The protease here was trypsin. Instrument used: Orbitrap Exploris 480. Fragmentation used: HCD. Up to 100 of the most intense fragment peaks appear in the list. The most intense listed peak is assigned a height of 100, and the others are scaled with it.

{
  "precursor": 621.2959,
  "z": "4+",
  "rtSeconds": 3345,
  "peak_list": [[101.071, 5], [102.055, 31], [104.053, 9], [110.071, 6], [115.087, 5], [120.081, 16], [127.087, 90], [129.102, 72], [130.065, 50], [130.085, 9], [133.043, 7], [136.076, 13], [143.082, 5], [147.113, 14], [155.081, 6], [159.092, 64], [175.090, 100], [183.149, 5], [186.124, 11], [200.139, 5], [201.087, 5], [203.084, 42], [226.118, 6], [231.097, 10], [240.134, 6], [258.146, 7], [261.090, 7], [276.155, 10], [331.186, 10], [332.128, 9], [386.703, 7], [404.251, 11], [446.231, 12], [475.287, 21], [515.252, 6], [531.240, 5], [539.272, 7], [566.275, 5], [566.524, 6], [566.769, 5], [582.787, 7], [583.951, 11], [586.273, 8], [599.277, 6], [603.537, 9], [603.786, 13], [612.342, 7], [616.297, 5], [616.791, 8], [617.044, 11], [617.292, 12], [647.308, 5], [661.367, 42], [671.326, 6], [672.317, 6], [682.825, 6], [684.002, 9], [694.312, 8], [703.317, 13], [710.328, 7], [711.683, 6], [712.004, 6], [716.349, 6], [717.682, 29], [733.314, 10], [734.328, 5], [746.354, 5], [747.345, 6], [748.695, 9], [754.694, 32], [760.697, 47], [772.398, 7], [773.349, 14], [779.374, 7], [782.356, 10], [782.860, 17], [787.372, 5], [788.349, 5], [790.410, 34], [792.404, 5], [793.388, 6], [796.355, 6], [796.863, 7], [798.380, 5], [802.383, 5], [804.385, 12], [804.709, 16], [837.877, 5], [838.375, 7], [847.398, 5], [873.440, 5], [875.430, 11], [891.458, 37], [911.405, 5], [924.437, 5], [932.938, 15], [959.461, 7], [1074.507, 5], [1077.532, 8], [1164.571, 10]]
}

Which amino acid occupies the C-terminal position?
Lysine, symbol K.

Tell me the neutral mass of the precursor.
M = (m/z − 1.00728) × 4 = 2481.154 Da.

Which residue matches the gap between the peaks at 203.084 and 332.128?
Difference 129.044, in line with glutamate (E) (residue mass 129.043).

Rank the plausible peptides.
AMETGKDGKEAAESWTEWAKEK, probability 0.99

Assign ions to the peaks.
147.113 y1; 276.155 y2; 404.251 y3; 475.287 y4; 661.367 y5; 331.186 y5++; 790.410 y6; 891.458 y7; 446.231 y7++; 1077.532 y8; 539.272 y8++; 1164.571 y9; 582.787 y9++; 647.308 y10++; 682.825 y11++; 782.860 y13++; 875.430 y15++; 583.951 y15+++; 932.938 y16++; 684.002 y18+++; 717.682 y19+++; 760.697 y20+++; 603.537 y21++++; 203.084 b2; 332.128 b3; 733.314 b7; 703.317 b14++; 796.355 b15++; 531.240 b15+++; 911.405 b17++; 129.102 y1-H2O; 130.085 y1-NH3; 258.146 y2-H2O; 772.398 y6-H2O; 386.703 y6-H2O++; 873.440 y7-H2O; 586.273 b12-H2O++; 694.312 b14-H2O++; 837.877 b16-H2O++; 175.090 a2; 616.791 prec-H2O++++; 617.044 prec-NH3++++; 115.087 int. AA-CO; 143.082 int. AA; 186.124 int. GK; 200.139 int. AK; 201.087 int. EA; 231.097 int. ET; 261.090 int. ME; 102.055 immonium E; 104.053 immonium M; 159.092 immonium W; 603.786 y21++++ 13C; 617.292 prec-NH3++++ 13C; 796.863 b15++ 13C; 838.375 b16-H2O++ 13C